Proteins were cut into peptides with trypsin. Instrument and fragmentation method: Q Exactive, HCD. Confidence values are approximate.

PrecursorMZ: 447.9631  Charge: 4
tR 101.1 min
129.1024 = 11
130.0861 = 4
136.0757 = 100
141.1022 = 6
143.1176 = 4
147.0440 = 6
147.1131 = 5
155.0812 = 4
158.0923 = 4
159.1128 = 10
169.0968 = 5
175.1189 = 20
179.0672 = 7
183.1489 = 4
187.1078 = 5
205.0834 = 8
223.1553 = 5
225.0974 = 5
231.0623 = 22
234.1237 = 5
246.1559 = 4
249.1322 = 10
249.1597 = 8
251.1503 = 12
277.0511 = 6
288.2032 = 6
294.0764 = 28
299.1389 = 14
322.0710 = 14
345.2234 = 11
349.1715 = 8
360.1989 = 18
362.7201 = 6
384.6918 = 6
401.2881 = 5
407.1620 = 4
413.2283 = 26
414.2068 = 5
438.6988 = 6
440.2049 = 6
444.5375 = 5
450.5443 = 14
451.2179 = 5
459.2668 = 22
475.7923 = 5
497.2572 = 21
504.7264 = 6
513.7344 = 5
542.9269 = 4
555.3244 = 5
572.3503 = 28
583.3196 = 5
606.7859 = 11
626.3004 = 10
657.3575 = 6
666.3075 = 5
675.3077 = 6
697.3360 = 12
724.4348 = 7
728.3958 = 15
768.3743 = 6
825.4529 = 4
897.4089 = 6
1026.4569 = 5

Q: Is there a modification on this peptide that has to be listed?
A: No modifications to list.

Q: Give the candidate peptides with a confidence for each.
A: YYLHSLDEAAEHNAR
Conf.: high, 99%
Alternative assignments: none in contention

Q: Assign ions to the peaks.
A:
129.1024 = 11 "?"
130.0861 = 4 "?"
136.0757 = 100 "immonium Y"
141.1022 = 6 "?"
143.1176 = 4 "?"
147.0440 = 6 "?"
147.1131 = 5 "?"
155.0812 = 4 "?"
158.0923 = 4 "y1-NH3"
159.1128 = 10 "?"
169.0968 = 5 "?"
175.1189 = 20 "y1"
179.0672 = 7 "?"
183.1489 = 4 "?"
187.1078 = 5 "?"
205.0834 = 8 "?"
223.1553 = 5 "int LH-CO"
225.0974 = 5 "int HS"
231.0623 = 22 "?"
234.1237 = 5 "?"
246.1559 = 4 "y2"
249.1322 = 10 "y4^2"
249.1597 = 8 "?"
251.1503 = 12 "int LH"
277.0511 = 6 "?"
288.2032 = 6 "?"
294.0764 = 28 "?"
299.1389 = 14 "a2"
322.0710 = 14 "?"
345.2234 = 11 "?"
349.1715 = 8 "y6^2"
360.1989 = 18 "y3"
362.7201 = 6 "?"
384.6918 = 6 "y7^2"
401.2881 = 5 "?"
407.1620 = 4 "?"
413.2283 = 26 "?"
414.2068 = 5 "int YLH"
438.6988 = 6 "?"
440.2049 = 6 "?"
444.5375 = 5 "?"
450.5443 = 14 "y12^3"
451.2179 = 5 "?"
459.2668 = 22 "?"
475.7923 = 5 "?"
497.2572 = 21 "y4"
504.7264 = 6 "?"
513.7344 = 5 "?"
542.9269 = 4 "?"
555.3244 = 5 "?"
572.3503 = 28 "?"
583.3196 = 5 "?"
606.7859 = 11 "y11^2"
626.3004 = 10 "y5"
657.3575 = 6 "?"
666.3075 = 5 "y12-H2O^2"
675.3077 = 6 "y12^2"
697.3360 = 12 "y6"
724.4348 = 7 "?"
728.3958 = 15 "?"
768.3743 = 6 "y7"
825.4529 = 4 "?"
897.4089 = 6 "y8"
1026.4569 = 5 "?"

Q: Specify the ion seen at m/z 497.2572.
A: Peak at m/z 497.2572, assigned y4: the last 4 residues (HNAR), charge 1+.

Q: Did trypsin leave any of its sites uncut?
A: None.

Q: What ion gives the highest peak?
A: The peak at m/z 136.0757 belongs to immonium Y, i.e. the immonium ion of tyrosine.